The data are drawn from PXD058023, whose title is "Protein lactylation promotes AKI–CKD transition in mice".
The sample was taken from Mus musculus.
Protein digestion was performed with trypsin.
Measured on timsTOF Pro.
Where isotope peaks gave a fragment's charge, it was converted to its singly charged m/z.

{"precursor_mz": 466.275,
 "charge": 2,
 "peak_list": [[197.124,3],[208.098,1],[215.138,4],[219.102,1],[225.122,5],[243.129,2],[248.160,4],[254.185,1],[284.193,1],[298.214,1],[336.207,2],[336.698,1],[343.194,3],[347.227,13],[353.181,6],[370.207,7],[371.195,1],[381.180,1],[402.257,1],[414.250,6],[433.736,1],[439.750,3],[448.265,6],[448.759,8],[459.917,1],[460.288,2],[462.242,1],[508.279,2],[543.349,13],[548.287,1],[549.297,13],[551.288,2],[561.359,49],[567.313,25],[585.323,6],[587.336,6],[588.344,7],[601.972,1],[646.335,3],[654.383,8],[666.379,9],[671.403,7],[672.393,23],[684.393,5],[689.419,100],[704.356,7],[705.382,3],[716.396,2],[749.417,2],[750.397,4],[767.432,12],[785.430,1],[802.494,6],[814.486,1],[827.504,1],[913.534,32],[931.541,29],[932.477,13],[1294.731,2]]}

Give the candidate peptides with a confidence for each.
* EIQK(+86.04)VTK - high

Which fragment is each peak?
- 689.419: y5
- 561.359: y4
- 931.541: prec
- 567.313: b4-H2O
- 672.393: y5-NH3
- 543.349: y4-H2O
- 347.227: y3
- 767.432: b6-H2O
- 666.379: b5-H2O
- 671.403: y5-H2O
- 802.494: y6
- 353.181: b3-H2O
- 585.323: b4
- 225.122: b2-H2O
- 684.393: b5
- 248.160: y2
- 215.138: a2
- 343.194: a3
- 336.207: y5-H2O²⁺
- 785.430: b6
- 336.698: y5-NH3²⁺
- 371.195: b3

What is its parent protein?
Cytoplasmic dynein 1 heavy chain 1 (Dync1h1, Q9JHU4), residues 253 to 259.

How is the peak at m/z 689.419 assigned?
The signal at m/z 689.419 is annotated y5: the last 5 residues (QKVTK), charge 1+.